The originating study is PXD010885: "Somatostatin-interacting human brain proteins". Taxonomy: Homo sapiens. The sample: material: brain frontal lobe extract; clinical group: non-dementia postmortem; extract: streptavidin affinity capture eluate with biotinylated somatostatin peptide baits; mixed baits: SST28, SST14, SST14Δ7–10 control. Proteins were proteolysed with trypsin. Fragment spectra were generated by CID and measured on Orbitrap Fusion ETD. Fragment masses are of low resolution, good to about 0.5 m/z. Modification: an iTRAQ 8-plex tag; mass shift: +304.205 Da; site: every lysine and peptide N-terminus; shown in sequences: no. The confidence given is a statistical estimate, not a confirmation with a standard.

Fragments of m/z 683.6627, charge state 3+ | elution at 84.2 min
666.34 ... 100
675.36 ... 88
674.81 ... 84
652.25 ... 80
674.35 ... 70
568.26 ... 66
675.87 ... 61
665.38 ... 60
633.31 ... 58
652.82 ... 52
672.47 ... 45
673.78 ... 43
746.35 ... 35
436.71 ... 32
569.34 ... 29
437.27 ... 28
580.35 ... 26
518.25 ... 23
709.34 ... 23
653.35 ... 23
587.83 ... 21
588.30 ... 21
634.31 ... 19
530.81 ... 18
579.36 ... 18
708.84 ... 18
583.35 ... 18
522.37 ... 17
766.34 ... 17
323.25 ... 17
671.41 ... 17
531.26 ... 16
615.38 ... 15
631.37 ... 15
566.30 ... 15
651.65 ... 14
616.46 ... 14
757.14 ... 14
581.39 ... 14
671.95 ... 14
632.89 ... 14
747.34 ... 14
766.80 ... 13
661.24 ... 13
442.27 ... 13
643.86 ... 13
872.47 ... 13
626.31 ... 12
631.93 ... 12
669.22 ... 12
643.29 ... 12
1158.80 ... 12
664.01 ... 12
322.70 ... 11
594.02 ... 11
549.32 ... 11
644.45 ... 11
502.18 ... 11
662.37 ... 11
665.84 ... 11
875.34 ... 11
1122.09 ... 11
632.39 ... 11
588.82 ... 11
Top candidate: HMALDMGNEIDTQNR
Probability correct: 99%
PTMs: only the fixed ones; Calculated mass: 2047.9722 Da; Protein's organism: Homo sapiens
Interpreted peaks:
- 322.70: b3²⁺
- 436.71: b5²⁺
- 442.27: b1
- 518.25: y4
- 530.81: b7²⁺
- 587.83: b8²⁺
- 626.31: b3-H2O
- 633.31: y5
- 634.31: y5 M+1
- 652.25: b9²⁺
- 708.84: b10²⁺
- 746.35: y6
- 747.34: y6 M+1
- 766.34: b11²⁺
- 872.47: b5
- 875.34: y7